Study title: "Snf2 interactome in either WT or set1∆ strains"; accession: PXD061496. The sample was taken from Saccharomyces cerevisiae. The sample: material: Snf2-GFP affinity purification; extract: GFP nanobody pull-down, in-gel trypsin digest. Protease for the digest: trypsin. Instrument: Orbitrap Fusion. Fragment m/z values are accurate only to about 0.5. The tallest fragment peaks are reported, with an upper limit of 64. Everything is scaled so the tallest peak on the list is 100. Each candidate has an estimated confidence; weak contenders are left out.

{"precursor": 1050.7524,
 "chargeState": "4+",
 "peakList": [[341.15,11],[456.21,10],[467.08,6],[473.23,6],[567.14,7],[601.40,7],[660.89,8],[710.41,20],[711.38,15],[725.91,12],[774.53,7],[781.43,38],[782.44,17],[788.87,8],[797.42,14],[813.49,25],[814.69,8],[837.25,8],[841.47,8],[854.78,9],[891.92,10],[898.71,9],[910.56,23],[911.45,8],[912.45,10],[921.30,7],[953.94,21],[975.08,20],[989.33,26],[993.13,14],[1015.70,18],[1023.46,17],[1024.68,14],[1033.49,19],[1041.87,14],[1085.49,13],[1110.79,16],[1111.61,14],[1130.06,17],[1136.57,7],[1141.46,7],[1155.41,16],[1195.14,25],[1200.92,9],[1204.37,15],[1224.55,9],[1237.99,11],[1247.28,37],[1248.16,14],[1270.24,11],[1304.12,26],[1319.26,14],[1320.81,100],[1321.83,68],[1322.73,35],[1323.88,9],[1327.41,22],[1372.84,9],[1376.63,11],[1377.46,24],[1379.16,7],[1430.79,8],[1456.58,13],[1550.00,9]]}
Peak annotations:
710.41 y5
781.43 y6 +A
910.56 y7 +E
1320.81 y11
660.89 y11++
774.53 y13++ +VK
1304.12 y23++
1372.84 y24++ +H
1015.70 y27+++ +GEN
1130.06 y30+++ +IET
1200.92 y32+++ +PN(deam)
473.23 b4
601.40 b5 +K
813.49 b7 +PN(deam)
797.42 b14++
1327.41 b24++
1376.63 b25++ +V
1430.79 y12-H2O
456.21 b4-NH3 or y7++
1110.79 y19++ or y9
782.44 y6 isotope
911.45 y7 isotope
1321.83 y11 isotope
Top candidate: NPFNKPN(deam)IETGENHN(deam)GQSISNENDVKPISIEAPQFYR
Conf.: 0.30
Runners-up: NPFNKPNIETGEN(deam)HN(deam)GQSISNENDVKPISIEAPQFYR (confidence 0.15); NPFNKPN(deam)IETGENHNGQSISNEN(deam)DVKPISIEAPQFYR (confidence 0.10); NPFNKPN(deam)IETGENHNGQSISN(deam)ENDVKPISIEAPQFYR (confidence 0.05)
Observed mass: 4198.980 Da